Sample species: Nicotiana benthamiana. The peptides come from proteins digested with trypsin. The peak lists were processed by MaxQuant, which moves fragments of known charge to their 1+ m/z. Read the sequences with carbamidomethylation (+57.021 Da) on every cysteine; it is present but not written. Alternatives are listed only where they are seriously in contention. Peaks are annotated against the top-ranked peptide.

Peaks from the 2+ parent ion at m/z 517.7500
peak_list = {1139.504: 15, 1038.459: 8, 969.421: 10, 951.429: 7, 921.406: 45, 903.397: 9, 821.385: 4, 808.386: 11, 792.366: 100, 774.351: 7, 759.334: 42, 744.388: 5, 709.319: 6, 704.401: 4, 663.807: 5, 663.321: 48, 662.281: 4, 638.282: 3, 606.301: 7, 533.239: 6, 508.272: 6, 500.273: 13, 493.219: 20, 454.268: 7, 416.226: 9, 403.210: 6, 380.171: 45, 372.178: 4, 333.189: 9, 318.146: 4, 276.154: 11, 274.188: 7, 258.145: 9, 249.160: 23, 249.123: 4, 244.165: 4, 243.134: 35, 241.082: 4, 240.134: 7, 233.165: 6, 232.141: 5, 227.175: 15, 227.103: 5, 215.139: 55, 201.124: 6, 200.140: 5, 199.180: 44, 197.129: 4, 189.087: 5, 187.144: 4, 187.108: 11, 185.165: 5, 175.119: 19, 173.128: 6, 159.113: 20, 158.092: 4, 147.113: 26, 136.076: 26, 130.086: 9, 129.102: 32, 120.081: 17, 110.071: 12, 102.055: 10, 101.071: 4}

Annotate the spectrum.
y1 = 175.119, y2 = 232.141, y3 = 333.189, y4 = 493.219, y5 = 606.301, y6 = 663.321, y7 = 792.366, y8 = 921.406, b2 = 243.134, b3 = 372.178, y1-NH3 = 158.092, y7-H2O = 774.351, y8-H2O = 903.397, a2 = 215.139, imm(E) = 102.055

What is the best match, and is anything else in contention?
{"IEEGLCTGR": 0.99}

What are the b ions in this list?
b2 and b3.

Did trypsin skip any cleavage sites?
It has none.